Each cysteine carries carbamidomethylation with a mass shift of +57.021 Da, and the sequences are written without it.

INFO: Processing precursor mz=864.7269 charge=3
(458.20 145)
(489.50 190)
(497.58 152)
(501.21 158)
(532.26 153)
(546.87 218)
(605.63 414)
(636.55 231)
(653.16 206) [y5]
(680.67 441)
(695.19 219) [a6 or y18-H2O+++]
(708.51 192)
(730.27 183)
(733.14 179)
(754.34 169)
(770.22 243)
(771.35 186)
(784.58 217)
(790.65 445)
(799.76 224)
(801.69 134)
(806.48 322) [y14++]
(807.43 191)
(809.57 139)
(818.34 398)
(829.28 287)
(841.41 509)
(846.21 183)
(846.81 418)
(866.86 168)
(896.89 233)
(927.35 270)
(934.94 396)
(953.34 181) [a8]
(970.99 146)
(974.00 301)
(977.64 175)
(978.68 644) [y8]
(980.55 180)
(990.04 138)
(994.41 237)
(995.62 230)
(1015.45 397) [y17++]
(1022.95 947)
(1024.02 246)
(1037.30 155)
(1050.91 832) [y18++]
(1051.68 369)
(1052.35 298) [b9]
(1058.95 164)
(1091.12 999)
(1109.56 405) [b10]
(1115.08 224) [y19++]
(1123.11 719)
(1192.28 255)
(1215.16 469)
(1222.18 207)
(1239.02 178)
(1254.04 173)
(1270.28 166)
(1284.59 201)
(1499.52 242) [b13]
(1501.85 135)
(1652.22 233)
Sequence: M[Oxidation]SEQACEEAGYKVDPEVSMIFR
Probability: 90%
Could also be: n/a
Modified residues: oxidation on M1
Molecular formula: C109H170N28O39S3
Mass error: +9.5 ppm
Bond coverage: 9 of 21
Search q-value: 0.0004
Organism: Trichococcus patagoniensis
Precursor neutral mass: 2591.159 Da
Residues whose order the peaks leave open: M1-E3, C6-E8, Y11-V13, P15-V17, S18-R22

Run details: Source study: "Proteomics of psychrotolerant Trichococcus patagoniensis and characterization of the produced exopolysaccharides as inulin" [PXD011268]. Sample: Trichococcus patagoniensis. The sample: strain: DSM 18806T; material: cells; treatment: growth at 0 °C; extract: French press lysate, in-gel tryptic digest; fraction: gel slice b. Cleavage enzyme: trypsin. Spectra were acquired by CID fragmentation; the instrument was LTQ Orbitrap. Expect fragment mass errors of up to 0.5 m/z.